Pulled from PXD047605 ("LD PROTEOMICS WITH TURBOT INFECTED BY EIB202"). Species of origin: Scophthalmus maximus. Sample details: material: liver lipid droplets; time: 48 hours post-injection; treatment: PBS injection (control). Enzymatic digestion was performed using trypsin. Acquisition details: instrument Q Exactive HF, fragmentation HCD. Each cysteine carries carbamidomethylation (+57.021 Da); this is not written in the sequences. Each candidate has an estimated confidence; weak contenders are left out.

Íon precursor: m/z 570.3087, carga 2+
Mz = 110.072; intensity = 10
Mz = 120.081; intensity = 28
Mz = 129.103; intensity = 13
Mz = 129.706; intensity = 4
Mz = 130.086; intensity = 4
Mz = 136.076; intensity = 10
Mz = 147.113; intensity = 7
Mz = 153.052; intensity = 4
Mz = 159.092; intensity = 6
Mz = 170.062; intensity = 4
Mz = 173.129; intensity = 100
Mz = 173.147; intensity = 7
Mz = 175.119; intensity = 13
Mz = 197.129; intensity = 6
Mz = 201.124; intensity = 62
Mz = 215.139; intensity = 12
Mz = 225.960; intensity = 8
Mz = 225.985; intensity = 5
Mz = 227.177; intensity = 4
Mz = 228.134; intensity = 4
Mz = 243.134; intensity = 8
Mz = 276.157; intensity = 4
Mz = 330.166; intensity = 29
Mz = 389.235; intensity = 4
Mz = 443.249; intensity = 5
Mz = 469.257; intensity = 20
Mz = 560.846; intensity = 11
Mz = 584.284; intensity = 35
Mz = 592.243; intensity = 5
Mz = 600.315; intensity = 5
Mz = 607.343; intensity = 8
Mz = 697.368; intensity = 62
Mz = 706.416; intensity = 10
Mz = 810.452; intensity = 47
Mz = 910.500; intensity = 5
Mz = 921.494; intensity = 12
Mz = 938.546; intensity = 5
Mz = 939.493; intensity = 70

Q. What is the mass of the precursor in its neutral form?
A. Using (m/z − 1.00728) × 2, the mass is 1138.603 Da.

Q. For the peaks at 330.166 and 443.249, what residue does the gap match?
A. With a residue mass of 113.084, leucine or isoleucine (L/I) matches the gap of 113.083.

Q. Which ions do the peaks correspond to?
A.
| m/z | ion |
|---|---|
| 175.119 | y1 |
| 469.257 | y3 |
| 584.284 | y4 |
| 697.368 | y5 |
| 810.452 | y6 |
| 939.493 | y7 |
| 201.124 | b2 |
| 330.166 | b3 |
| 443.249 | b4 |
| 173.129 | a2 |
| 215.139 | internal LE-CO |
| 227.177 | internal II |
| 243.134 | internal LE |
| 120.081 | Imm-F |

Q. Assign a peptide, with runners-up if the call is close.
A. SLEIIDFFR
Est. probability: 0.99

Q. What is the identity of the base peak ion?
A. Peak m/z 173.129 -> a2: the first 2 residues (SL), charge 1+, minus CO.

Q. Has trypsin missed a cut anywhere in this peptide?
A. Missed sites: 0.

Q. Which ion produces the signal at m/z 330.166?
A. It is b3 at m/z 330.166: the first 3 residues (SLE), charge 1+.

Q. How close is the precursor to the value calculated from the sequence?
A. The deviation from the calculated m/z of 570.3084 is +0.5 ppm.